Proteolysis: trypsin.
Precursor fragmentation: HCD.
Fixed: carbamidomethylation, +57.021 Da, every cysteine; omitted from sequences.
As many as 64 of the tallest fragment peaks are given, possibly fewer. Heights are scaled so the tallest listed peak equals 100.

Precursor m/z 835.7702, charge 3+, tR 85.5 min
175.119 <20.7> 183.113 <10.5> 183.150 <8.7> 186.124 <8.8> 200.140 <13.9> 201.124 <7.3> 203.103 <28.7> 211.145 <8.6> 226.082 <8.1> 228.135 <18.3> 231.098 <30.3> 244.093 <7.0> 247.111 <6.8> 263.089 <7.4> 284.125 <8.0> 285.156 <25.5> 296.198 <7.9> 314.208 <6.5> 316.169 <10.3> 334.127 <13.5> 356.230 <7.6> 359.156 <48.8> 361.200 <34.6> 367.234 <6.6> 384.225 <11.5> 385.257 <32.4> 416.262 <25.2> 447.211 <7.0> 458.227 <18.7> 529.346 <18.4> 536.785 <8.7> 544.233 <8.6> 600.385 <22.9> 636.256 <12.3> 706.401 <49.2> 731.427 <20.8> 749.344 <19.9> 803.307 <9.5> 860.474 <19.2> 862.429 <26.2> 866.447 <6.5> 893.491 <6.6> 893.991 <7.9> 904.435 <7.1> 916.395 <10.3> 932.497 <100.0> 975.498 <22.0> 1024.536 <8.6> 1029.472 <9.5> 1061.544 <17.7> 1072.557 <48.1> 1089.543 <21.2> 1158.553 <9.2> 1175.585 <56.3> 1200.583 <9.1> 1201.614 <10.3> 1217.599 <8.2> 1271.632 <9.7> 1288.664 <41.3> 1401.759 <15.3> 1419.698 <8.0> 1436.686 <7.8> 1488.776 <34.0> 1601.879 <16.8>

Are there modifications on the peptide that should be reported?
Modifications to report: none.

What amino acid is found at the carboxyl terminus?
Arginine, symbol R.

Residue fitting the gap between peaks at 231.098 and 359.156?
A gap of 128.058 fits glutamine (Q), residue mass 128.059.

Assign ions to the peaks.
175.12 -> y1, 385.26 -> y3, 706.40 -> y6, 932.50 -> y8, 1061.54 -> y9, 1175.59 -> y10, 1288.66 -> y11, 1401.76 -> y12, 1488.78 -> y13, 1601.88 -> y14, 893.49 -> y16^2, 1024.54 -> y18^2, 231.10 -> b2, 359.16 -> b3, 458.23 -> b4, 904.44 -> b8, 1158.55 -> y10-NH3, 1271.63 -> y11-NH3, 1200.58 -> b11-NH3, 203.10 -> a2, 183.11 -> internal LS-H2O, 183.15 -> internal PI-CO, 200.14 -> internal QV-CO, 201.12 -> internal LS, 211.15 -> internal PI, 226.08 -> internal NE-H2O, 228.14 -> internal QV, 244.09 -> internal NE, 263.09 -> internal MM, 296.20 -> internal LLS-H2O, 314.21 -> internal LLS, 316.17 -> internal MAL, 334.13 -> internal MMA, 447.21 -> internal MMAL, 893.99 -> y16^2 isotope

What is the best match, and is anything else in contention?
  TEQVMMALLSLINEPEPSHPIR - 0.99
Apparently also in the isolation window: IMDCPADLIYNEPLLICDWR [z=3] - 361.20 -> y2, 636.26 -> y4, 749.34 -> y5, 803.31 -> b7, 862.43 -> y6, 916.40 -> b8, 1029.47 -> b9, 1072.56 -> y8, 1201.61 -> y9